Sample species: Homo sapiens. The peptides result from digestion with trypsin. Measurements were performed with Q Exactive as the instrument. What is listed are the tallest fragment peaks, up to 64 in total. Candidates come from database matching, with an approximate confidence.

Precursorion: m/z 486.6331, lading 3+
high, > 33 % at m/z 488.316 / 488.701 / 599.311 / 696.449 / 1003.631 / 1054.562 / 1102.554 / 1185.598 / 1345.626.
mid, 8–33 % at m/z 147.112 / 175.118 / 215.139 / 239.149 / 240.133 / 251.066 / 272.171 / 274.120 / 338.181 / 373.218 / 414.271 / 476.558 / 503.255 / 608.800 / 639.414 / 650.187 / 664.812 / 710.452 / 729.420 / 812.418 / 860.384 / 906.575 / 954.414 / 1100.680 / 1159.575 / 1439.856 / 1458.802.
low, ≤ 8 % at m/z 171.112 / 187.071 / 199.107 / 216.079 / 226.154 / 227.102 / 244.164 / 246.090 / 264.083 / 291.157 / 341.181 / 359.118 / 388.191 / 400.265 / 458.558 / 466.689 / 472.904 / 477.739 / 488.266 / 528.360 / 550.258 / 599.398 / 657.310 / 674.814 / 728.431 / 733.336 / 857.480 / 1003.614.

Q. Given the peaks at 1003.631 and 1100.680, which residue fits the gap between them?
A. That is a gap of 97.049, so it matches proline (P) (residue mass 97.053).

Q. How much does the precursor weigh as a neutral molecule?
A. The neutral mass is 1456.877 Da, from (m/z − 1.00728) × 3.

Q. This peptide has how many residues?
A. A total of 14 residues.

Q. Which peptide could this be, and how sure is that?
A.
1) QKTPPPVAPKPAVK | 99%

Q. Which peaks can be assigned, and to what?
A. {"y1": 147.112, "b2-H2O": 239.149, "b2-NH3": 240.133, "b3-NH3": 341.181, "y4": 414.271, "y6": 639.414, "y7": 710.452, "y9": 906.575, "y10": 1003.631, "y11": 1100.680}

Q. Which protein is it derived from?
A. Synaptopodin-2 (SYNPO2, Q9UMS6), residues 753 to 766.

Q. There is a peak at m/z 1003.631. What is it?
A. The ion observed at m/z 1003.631 is y10. It represents the last 10 residues (PPVAPKPAVK), charge 1+.

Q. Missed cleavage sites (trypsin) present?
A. 1 in total, after K2.